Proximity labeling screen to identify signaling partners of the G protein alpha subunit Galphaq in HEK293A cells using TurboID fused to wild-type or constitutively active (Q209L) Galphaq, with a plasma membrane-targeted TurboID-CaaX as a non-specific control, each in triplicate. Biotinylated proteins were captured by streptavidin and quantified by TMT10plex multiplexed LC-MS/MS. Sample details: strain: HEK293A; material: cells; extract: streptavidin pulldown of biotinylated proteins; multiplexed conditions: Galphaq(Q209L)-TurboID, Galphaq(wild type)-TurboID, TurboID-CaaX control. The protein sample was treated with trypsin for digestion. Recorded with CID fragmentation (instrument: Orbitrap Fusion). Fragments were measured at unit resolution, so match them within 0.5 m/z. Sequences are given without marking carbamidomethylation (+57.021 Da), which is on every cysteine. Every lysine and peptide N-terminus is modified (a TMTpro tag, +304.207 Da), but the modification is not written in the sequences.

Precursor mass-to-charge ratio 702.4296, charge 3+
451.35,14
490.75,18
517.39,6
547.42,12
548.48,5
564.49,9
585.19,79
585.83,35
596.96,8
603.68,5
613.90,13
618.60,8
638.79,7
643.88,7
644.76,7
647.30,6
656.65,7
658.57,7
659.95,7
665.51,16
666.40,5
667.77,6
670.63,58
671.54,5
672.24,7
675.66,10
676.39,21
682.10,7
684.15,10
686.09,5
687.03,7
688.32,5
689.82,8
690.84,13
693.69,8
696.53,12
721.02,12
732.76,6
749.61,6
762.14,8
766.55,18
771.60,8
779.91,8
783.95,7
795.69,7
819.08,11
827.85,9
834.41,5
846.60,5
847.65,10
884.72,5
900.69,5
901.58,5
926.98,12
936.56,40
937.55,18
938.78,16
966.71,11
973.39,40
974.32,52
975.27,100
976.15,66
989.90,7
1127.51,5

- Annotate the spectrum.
  451.35 (y(1)), 547.42 (y(2)-17), 548.48 (y(2)-17 M+1), 564.49 (y(2)), 585.19 (b(5)^2), 613.90 (b(6)^2), 656.65 (y(9)^2), 665.51 (y(3)), 666.40 (y(3) M+1), 670.63 (b(7)^2), 696.53 (precursor-18^3), 721.02 (b(8)^2), 766.55 (y(4)), 771.60 (b(9)^2), 819.08 (b(10)-18^2), 827.85 (b(10)^2), 936.56 (y(6)), 937.55 (y(6) M+1)

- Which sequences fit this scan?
  GKPYDGITTIK
P(correct): 0.99
Alternative assignments: none found

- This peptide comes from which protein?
  Nuclear receptor corepressor 1 (NCOR1, O75376), residues 1335 to 1345.

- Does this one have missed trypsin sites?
  None were missed.

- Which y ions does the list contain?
  y1, y2, y3, y4, y6 and y9.

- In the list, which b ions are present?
  b5, b6, b7, b8, b9 and b10.